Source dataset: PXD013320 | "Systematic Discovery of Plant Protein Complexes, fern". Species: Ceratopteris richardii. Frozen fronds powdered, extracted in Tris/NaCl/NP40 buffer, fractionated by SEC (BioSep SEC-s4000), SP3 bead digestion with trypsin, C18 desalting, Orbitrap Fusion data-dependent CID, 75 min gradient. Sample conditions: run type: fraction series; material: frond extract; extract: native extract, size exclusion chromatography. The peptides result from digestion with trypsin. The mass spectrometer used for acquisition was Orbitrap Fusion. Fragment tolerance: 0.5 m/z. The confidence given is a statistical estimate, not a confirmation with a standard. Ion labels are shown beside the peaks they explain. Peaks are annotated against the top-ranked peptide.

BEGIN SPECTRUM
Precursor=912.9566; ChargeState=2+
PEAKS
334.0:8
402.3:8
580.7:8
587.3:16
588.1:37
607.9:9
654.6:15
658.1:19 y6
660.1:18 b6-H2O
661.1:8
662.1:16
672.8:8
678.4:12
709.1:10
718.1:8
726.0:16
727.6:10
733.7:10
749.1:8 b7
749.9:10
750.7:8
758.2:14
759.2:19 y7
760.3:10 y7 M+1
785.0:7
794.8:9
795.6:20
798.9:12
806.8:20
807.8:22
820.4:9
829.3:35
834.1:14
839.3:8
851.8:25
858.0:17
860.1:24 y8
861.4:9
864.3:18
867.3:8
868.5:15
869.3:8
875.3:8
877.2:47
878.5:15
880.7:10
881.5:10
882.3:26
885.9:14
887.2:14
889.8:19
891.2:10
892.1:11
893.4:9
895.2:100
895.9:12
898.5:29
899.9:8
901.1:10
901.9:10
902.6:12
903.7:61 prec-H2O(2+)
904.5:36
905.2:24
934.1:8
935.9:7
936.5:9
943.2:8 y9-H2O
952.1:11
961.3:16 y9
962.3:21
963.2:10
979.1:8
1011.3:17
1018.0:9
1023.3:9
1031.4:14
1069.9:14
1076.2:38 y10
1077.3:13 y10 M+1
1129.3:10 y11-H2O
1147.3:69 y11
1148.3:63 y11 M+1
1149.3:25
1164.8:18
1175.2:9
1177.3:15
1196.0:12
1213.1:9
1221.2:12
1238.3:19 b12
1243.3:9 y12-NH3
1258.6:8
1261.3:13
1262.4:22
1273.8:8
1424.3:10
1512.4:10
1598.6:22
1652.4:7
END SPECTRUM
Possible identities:
1. QVSSYIADTTTANAQVR [0.99]
Modifications: none
Theoretical neutral mass: 1823.9014 Da
Explained intensity: 24%
Cleavages seen: 7 of 16
Residues the ladder does not order: Q1-I6, N13-R17